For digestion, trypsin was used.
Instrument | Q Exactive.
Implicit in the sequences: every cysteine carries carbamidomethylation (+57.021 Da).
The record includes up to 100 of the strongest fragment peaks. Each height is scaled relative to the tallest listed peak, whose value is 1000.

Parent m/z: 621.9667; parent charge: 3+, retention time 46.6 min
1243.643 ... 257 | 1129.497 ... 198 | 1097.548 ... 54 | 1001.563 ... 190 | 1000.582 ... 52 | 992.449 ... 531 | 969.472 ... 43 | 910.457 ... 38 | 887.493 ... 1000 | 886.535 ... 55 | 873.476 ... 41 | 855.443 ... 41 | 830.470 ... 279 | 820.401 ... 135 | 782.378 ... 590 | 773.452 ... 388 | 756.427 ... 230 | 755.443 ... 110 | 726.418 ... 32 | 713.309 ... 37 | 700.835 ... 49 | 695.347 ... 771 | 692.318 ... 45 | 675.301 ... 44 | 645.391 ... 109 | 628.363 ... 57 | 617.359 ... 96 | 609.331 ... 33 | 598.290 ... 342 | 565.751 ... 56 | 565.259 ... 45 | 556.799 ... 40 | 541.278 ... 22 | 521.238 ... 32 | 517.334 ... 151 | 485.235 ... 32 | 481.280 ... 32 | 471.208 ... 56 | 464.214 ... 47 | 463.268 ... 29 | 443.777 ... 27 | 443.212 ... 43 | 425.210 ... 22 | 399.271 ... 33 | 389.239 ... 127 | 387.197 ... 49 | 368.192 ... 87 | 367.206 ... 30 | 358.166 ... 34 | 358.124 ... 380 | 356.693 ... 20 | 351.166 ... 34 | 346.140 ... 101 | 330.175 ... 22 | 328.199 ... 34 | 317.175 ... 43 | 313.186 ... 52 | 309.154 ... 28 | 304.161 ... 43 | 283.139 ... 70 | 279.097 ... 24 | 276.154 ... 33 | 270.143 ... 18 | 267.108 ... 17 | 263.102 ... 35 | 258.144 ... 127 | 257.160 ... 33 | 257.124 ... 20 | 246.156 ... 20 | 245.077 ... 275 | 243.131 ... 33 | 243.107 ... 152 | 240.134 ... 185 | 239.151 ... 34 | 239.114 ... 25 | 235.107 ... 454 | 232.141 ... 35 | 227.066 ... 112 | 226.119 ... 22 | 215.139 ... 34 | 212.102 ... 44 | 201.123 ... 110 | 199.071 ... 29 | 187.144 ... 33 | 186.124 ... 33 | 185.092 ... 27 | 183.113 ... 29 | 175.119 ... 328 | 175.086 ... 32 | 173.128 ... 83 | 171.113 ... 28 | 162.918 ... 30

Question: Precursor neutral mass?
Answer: Result 1862.878 Da; calc: (m/z − 1.00728) × 3.

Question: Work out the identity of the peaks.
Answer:
175.119,y1
283.139,b3-H2O
309.154,internal PPN
313.186,internal KSP
387.197,y3
464.214,b4
598.290,y5
675.301,b6-NH3
692.318,b6
695.347,y6
700.835,y12²⁺
782.378,y7
910.457,y8

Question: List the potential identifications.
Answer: DGKYDLDFKSPPNPDR (high)

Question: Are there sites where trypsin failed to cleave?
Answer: Missed cleavage count: 2; located after K3 and K9.

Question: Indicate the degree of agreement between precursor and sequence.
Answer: By calculation the m/z is 621.9672, which means an error of -0.9 ppm.